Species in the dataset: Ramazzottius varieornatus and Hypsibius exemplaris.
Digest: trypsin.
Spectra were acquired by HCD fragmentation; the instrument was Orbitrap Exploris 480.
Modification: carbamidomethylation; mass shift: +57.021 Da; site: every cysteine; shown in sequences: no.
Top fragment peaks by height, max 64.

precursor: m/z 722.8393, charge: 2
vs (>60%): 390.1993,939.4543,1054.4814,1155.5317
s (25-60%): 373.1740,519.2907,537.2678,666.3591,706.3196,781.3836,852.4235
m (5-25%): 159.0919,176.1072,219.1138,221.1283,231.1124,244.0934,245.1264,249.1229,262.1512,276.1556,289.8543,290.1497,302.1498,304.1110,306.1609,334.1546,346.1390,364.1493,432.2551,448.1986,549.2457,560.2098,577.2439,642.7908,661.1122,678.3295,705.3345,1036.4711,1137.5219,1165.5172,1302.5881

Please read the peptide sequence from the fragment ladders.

The 2+ precursor at m/z 722.8393 corresponds to a neutral mass of 1443.664 Da.

Series: y; read from: C-terminus; start: water plus a proton (19.018):
y2 262.1512: +243.1334 = maybe D + K, or R + S; order not shown
y4 432.2551: +170.1039 = maybe A + V, or G + L/I; order not shown
y5 519.2907: +87.0356 = S
y6 666.3591: +147.0684 = F
y7 781.3836: +115.0245 = D
y8 852.4235: +71.0399 = A
y9 939.4543: +87.0308 = S
y10 1054.4814: +115.0271 = D
y11 1155.5317: +101.0503 = T
y12 1302.5881: +147.0564 = F
Between the last y ion and the whole peptide (MH+): 142.08 = tentatively A + A

The steps fix [gap 142.08]FTDSADFS[gap 170.1039][gap 243.1334], where a mass stands for residues that they leave open.

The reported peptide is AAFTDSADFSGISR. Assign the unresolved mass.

Gap 142.08 -> AA (142.074)
Gap 170.1039 -> GI (170.106)
Gap 243.1334 -> SR (243.133)
Whole peptide: calculated 1443.663 Da, measured 1443.664.

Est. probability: 99%
Peak annotations:
m/z 262.15: y2 +SR
m/z 432.26: y4 +GI
m/z 519.29: y5 +S
m/z 666.36: y6 +F
m/z 781.38: y7 +D
m/z 852.42: y8 +A
m/z 939.45: y9 +S
m/z 1054.48: y10 +D
m/z 1155.53: y11 +T
m/z 1302.59: y12 +F
m/z 290.15: b3 +AAF
m/z 245.13: y2-NH3
m/z 1036.47: y10-H2O
m/z 1137.52: y11-H2O
m/z 642.79: y12-H2O(2+)
m/z 1165.52: b12-H2O
m/z 219.11: int(AF)
m/z 221.13: int(FT-CO)
m/z 231.11: int(FT-H2O)
m/z 249.12: int(FT)
m/z 346.14: int(FTD-H2O)
m/z 364.15: int(FTD)